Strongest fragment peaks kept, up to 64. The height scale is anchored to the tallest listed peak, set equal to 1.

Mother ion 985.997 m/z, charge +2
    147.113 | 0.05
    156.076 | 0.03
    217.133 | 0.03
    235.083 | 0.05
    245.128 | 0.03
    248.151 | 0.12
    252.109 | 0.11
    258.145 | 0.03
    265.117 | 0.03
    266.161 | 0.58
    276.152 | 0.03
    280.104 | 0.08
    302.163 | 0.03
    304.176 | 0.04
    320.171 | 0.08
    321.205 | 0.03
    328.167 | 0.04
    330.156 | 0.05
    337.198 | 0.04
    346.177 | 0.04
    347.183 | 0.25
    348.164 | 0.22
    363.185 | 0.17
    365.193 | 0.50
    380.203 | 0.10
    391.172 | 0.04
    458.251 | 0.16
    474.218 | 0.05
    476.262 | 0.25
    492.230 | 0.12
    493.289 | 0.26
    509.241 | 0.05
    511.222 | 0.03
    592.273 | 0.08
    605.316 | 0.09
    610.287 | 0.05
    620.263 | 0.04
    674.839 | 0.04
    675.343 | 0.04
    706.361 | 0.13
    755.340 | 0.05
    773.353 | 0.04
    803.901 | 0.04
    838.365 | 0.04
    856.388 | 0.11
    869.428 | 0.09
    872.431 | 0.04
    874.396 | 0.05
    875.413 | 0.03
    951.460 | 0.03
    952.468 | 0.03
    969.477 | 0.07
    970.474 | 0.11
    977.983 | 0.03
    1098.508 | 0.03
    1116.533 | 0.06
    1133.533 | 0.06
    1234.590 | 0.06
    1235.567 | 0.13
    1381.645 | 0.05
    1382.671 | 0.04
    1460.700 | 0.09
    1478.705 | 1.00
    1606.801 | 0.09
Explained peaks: y(1) (147.113) | y(2) (276.152) | y(3) (363.185) | y(4) (492.230) | y(5) (605.316) | y(6) (706.361) | y(7) (869.428) | y(8) (970.474) | y(9) (1133.533) | y(10) (1234.590) | y(11) (1381.645) | y(12) (1478.705) | y(13) (1606.801) | y(13)(2+) (803.901) | y(14)(2+) (872.431) | b(3) (365.193) | b(4) (493.289) | y(2)-18 (258.145) | y(4)-18 (474.218) | y(8)-18 (952.468) | y(12)-18 (1460.700) | b(3)-18 (347.183) | b(3)-17 (348.164) | b(4)-17 (476.262) | b(11)-18(2+) (674.839) | a(3) (337.198) | int(PF-28) (217.133) | int(PF) (245.128) | int(NH) (252.109) | int(TY) (265.117) | int(HK) (266.161) | int(PFT-18) (328.167) | int(PFT) (346.177) | int(NHK) (380.203) | int(PFTY) (509.241) | int(PFTYT) (610.287) | int(PFTYTY) (773.353) | b(11)-18(2+) iso1 (675.343)
Best hit: LNHKPFTYTYTIESEK
Certainty: near certain, 99%
Mods: none
Elemental formula: C91H135N21O28
Bond coverage: 14 of 15
Protein: Larval serum protein 1 beta chain (Lsp1beta, P11996)

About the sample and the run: Sampled organism(s): Drosophila melanogaster. Conditions of this sample: material: larval hemolymph; genotype: fat body Mgat2-V5-TurboID (Golgi-targeted); treatment: wing disc ablation. The digestion used trypsin. Instrument: Q Exactive; fragmentation: HCD.